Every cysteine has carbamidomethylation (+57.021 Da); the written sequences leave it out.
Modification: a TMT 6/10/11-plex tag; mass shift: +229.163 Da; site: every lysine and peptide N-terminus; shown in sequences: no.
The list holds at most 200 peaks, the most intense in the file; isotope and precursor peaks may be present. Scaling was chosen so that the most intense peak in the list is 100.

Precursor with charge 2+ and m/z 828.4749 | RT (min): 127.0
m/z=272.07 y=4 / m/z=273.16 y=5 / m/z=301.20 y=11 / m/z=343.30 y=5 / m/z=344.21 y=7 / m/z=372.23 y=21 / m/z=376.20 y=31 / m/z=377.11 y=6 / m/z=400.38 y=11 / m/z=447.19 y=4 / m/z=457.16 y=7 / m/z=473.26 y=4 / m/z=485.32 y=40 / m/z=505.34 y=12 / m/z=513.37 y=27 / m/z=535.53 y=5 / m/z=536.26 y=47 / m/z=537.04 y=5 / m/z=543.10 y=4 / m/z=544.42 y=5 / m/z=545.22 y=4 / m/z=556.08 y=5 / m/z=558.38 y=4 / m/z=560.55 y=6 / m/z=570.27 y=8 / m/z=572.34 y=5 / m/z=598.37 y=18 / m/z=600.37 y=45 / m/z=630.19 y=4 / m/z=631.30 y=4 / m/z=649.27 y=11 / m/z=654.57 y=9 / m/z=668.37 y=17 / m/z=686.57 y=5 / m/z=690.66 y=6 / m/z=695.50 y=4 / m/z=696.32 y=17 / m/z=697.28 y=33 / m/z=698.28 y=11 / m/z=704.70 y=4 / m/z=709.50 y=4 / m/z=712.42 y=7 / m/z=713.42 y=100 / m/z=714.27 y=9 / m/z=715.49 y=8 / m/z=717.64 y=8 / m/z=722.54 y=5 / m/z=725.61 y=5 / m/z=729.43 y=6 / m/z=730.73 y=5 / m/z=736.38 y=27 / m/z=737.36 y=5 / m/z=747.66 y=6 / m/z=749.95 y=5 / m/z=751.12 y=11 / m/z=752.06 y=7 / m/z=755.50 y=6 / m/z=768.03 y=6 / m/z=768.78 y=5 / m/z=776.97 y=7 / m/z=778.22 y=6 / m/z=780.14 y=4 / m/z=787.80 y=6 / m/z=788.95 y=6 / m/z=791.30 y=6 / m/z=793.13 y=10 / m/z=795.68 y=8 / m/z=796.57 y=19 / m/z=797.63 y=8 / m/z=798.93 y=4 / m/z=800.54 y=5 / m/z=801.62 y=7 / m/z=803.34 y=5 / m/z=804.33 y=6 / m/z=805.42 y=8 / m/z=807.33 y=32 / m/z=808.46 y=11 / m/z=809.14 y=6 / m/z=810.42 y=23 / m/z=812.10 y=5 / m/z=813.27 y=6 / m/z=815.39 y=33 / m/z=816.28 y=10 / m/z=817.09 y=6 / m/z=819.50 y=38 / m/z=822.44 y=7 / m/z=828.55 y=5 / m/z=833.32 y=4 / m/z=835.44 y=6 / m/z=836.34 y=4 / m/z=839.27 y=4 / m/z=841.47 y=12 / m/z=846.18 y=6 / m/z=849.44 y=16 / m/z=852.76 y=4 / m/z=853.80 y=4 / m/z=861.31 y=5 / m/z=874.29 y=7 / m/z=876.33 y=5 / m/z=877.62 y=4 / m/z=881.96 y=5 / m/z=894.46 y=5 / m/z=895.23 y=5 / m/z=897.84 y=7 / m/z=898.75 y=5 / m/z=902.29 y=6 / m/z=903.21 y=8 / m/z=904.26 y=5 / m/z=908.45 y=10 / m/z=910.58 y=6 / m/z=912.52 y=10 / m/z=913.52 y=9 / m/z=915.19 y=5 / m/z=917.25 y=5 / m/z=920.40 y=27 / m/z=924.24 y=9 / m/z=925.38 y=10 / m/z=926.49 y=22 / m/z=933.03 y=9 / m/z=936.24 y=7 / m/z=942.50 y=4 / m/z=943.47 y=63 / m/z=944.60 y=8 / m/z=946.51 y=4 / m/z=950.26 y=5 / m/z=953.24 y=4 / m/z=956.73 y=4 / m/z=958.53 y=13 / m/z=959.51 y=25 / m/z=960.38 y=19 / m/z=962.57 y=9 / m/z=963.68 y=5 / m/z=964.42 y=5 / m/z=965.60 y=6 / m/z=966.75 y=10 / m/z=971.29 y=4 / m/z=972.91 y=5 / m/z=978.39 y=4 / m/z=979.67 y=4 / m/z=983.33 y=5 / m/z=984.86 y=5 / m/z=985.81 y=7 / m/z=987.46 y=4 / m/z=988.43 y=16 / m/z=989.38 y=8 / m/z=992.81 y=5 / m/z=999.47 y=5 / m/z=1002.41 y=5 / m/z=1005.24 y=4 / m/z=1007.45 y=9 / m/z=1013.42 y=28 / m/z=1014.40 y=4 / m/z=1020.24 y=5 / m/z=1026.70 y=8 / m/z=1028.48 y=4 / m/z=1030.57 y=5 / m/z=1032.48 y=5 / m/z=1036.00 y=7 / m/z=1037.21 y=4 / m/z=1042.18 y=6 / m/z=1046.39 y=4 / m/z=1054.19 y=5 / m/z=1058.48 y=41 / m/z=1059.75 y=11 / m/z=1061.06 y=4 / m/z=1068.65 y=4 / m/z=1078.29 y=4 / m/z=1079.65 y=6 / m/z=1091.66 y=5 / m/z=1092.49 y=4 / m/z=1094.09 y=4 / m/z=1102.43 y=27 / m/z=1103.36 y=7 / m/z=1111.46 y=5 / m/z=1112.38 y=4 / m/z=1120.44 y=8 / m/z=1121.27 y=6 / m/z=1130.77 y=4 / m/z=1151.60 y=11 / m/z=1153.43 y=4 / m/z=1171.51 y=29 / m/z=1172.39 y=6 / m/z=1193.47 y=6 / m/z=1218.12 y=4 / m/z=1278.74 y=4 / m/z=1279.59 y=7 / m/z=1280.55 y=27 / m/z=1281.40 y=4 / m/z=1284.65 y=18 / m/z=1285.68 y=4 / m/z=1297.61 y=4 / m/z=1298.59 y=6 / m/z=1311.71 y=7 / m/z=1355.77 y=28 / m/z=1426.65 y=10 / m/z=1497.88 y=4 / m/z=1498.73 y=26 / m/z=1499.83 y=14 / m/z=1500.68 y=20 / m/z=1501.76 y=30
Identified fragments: y1 at 376.20; y2 at 505.34; y3 at 668.37; y4 at 815.39; y5 at 943.47; y6 at 1058.48; y7 at 1171.51; y8 at 1284.65; y9 at 1355.77; b1 at 301.20; b2 at 372.23; b3 at 485.32; b4 at 598.37; b5 at 713.42; b6 at 841.47; b7 at 988.43; b8 at 1151.60; b9 at 1280.55; a1 at 273.16; a2 at 344.21; prec-18(2+) at 819.50; y1 isotope at 377.11; b5 isotope at 714.27; y4 isotope at 816.28; y5 isotope at 944.60; b7 isotope at 989.38; y7 isotope at 1172.39; b9 isotope at 1281.40; y8 isotope at 1285.68
Proposed peptide: AALLDQFYEK
Certainty: 99%
Modifications: only the fixed ones
Chemical formula: C72[13C]8H124N14[15N]2O21
Calculated mass: 1654.9336 Da
Mass error: +1.0 ppm
Backbone bonds with an ion: 9 of 9
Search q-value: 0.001
Protein match: Sushi repeat-containing protein SRPX (SRPX, P78539)
Taxon: Homo sapiens
Measured neutral mass: 1654.935 Da
Peptide ends: one end was not made by the enzyme

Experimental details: Sample origin: Homo sapiens. Proteins were cut into peptides with trypsin. Setup: Orbitrap Fusion, CID. Expect fragment mass errors of up to 0.5 m/z.